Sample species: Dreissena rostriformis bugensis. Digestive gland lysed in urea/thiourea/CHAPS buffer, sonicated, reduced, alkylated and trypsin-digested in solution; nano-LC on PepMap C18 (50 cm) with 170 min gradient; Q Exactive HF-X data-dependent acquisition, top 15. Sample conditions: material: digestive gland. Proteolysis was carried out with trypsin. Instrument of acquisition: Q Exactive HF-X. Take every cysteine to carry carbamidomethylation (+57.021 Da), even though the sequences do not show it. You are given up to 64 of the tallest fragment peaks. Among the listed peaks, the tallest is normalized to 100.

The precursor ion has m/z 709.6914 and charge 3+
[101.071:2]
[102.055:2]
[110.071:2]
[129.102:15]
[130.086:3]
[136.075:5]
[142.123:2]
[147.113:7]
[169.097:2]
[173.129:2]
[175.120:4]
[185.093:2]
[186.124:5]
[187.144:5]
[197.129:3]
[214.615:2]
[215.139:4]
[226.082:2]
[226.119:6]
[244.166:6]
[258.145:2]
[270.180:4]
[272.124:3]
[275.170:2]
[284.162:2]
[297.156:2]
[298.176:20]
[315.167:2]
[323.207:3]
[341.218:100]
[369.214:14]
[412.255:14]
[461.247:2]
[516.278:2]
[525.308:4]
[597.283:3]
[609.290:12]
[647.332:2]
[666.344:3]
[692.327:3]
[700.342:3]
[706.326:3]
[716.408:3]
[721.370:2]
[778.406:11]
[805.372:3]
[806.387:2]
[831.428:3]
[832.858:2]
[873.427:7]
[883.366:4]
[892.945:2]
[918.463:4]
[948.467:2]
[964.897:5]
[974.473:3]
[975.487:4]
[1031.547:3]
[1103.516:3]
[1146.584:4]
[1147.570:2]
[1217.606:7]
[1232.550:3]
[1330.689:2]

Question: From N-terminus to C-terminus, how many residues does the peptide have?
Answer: It has 19 residues.

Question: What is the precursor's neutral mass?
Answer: 2126.052 Da, obtained as 3 × (m/z − 1.00728).

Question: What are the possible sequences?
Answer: LTENNPQIADLSDTNRPTK
Confidence in the match: 0.99
Close rivals: -

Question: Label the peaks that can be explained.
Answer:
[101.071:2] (imm. Q)
[102.055:2] (imm. E)
[110.071:2] (?)
[129.102:15] (y1-H2O)
[130.086:3] (y1-NH3)
[136.075:5] (?)
[142.123:2] (?)
[147.113:7] (y1)
[169.097:2] (?)
[173.129:2] (?)
[175.120:4] (?)
[185.093:2] (?)
[186.124:5] (?)
[187.144:5] (a2)
[197.129:3] (b2-H2O)
[214.615:2] (?)
[215.139:4] (b2)
[226.082:2] (?)
[226.119:6] (?)
[244.166:6] (?)
[258.145:2] (?)
[270.180:4] (?)
[272.124:3] (?)
[275.170:2] (?)
[284.162:2] (?)
[297.156:2] (?)
[298.176:20] (?)
[315.167:2] (?)
[323.207:3] (?)
[341.218:100] (?)
[369.214:14] (?)
[412.255:14] (?)
[461.247:2] (?)
[516.278:2] (y9^2+)
[525.308:4] (?)
[597.283:3] (?)
[609.290:12] (?)
[647.332:2] (?)
[666.344:3] (?)
[692.327:3] (?)
[700.342:3] (?)
[706.326:3] (?)
[716.408:3] (y6)
[721.370:2] (y13-NH3^2+)
[778.406:11] (y14^2+)
[805.372:3] (?)
[806.387:2] (?)
[831.428:3] (y7)
[832.858:2] (?)
[873.427:7] (?)
[883.366:4] (?)
[892.945:2] (?)
[918.463:4] (y8)
[948.467:2] (y17-NH3^2+)
[964.897:5] (?)
[974.473:3] (?)
[975.487:4] (?)
[1031.547:3] (y9)
[1103.516:3] (?)
[1146.584:4] (y10)
[1147.570:2] (?)
[1217.606:7] (y11)
[1232.550:3] (?)
[1330.689:2] (y12)

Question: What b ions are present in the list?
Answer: b2.

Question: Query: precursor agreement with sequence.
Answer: Referenced to the computed m/z of 709.6941, the error is -3.8 ppm.